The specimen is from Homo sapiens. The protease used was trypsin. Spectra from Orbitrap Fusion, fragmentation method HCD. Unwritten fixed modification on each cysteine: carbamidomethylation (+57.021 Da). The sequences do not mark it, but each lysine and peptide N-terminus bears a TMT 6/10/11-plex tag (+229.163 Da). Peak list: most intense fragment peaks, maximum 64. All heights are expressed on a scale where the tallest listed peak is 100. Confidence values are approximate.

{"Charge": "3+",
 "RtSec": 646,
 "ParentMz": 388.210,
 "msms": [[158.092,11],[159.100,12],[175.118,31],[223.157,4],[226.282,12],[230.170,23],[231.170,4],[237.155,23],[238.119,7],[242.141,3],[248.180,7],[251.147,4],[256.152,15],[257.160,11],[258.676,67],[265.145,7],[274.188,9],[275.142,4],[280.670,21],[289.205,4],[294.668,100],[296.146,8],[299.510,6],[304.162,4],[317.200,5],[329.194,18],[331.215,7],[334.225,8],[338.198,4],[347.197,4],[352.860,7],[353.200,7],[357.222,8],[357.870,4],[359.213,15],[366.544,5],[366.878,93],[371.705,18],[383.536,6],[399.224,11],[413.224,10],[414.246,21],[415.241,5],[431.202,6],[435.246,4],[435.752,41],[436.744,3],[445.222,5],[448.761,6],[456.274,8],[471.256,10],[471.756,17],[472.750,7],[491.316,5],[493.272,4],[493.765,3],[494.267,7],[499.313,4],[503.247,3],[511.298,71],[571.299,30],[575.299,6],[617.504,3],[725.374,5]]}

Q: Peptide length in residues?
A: The peptide is 8 residues long.

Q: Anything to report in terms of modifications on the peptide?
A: Yes, the following: oxidation on M6.

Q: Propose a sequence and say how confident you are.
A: {"SRDPGM(ox)VR": "98%"}

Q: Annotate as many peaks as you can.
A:
158.092 y1-NH3
175.118 y1
230.170 whole tag
237.155 b2 2+
257.160 y2-NH3
274.188 y2
289.205 a1
294.668 b3 2+
317.200 b1
357.222 y3-CH4SO
366.878 parent-CH4SO 3+
371.705 b5 2+
414.246 y4-CH4SO
445.222 b6 2+
456.274 b2-NH3
511.298 y5-CH4SO
571.299 b3-NH3
575.299 y5
725.374 b5-NH3

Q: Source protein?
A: DNA replication licensing factor MCM7 (MCM7, P33993), residues 113 to 120.

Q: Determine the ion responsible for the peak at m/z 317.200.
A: Ion b1 is the peak at m/z 317.200: the first residue (S), charge 1+.

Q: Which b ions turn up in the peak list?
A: b1, b2, b3, b5 and b6.